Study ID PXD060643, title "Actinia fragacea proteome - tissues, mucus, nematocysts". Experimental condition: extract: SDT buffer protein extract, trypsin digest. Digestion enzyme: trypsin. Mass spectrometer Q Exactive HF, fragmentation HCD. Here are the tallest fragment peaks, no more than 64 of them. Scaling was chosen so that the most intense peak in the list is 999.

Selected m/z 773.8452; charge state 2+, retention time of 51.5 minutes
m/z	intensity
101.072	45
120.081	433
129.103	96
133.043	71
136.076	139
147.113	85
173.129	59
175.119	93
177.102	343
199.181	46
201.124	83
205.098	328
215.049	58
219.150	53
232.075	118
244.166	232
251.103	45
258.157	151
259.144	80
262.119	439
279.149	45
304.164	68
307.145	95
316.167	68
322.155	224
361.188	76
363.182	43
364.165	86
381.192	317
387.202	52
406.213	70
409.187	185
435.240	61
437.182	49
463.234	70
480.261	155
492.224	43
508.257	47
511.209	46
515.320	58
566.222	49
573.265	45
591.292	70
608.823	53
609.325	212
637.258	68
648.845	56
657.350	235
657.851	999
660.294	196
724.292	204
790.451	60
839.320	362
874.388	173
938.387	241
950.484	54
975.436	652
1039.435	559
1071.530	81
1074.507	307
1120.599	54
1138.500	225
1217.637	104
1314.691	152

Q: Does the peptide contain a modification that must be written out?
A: Yes. Modification(s): oxidation on M13.

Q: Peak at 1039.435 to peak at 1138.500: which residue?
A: They sit 99.065 apart, and that matches valine (V) (residue mass 99.068).

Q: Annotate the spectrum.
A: 175.12 y1 +R; 322.16 y2 +M[Oxidation]; 437.18 y3 +D; 566.22 y4 +E; 637.26 y5 +A; 724.29 y6 +S; 839.32 y7 +D; 938.39 y8 +V; 1039.44 y9 +T; 1138.50 y10 +V; 205.10 b2 +GF; 262.12 b3 +G; 409.19 b4 +F; 508.26 b5 +V; 258.16 y2-CH4SO; 573.27 y5-CH4SO; 660.29 y6-CH4SO; 874.39 y8-CH4SO; 975.44 y9-CH4SO; 1074.51 y10-CH4SO; 591.29 b6-H2O; 177.10 a2; 381.19 a4; 480.26 a5; 304.16 int GFV; 120.08 Imm-F

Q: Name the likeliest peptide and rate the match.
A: GFGFVTVDSAEDM[Oxidation]R
Probability correct: 0.99

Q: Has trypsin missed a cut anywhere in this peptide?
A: Count: 0.